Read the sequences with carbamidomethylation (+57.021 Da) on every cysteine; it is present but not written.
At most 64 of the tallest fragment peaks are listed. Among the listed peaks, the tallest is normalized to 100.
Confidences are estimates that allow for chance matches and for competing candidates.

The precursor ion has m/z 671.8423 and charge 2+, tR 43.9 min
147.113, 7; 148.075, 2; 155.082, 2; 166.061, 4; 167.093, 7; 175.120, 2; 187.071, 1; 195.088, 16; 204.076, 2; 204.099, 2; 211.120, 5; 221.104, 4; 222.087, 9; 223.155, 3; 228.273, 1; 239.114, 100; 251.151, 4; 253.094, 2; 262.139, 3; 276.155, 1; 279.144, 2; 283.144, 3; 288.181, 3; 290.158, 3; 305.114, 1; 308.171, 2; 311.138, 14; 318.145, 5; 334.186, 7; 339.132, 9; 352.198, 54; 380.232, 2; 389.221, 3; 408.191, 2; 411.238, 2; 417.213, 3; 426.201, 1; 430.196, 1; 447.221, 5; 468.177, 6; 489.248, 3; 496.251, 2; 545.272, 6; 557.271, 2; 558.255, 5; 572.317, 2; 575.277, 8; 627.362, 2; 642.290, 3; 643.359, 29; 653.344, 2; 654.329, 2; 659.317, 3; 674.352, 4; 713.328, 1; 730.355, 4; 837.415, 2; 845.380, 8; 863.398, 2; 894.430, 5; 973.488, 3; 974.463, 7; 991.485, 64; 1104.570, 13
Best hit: THLPGYVQNADK (confidence 99%)
Modified residues: none
Molecular formula: C59H91N17O19
Monoisotopic mass: 1341.6677 Da
Share of listed intensity explained: 68%
Cleavages seen: 9 of 11
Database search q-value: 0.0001
Order not shown by the fragments: T1-H2, N9-A10
Labelled peaks: y1 147.113, y2 262.139, y4 447.221, y5 575.277, y6 674.352, y7 837.415, y8 894.430, y9 991.485, y9²⁺ 496.251, y10 1104.570, b2 239.114, b3 352.198, y4-NH3 430.196, y5-H2O 557.271, y5-NH3 558.255, y9-H2O 973.488, y9-NH3 974.463, b2-H2O 221.104, b3-H2O 334.186, a2 211.120, PG internal 155.082, AD internal 187.071, HL-CO internal 223.155, HL internal 251.151, PGY internal 318.145, PGYV internal 417.213, PGYVQ internal 545.272, PGYVQN internal 659.317

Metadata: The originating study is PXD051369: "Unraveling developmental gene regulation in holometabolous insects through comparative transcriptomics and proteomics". Species of origin: Bombyx mori. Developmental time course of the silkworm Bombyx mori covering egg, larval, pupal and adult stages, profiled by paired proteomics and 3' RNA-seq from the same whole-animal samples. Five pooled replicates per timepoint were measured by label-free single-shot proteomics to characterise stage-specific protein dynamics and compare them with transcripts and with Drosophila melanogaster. Sample conditions: material: whole animal; time: egg, freshly laid (white); stage: egg. The digestion used trypsin. Fragment spectra were generated by HCD and measured on Orbitrap Exploris 480.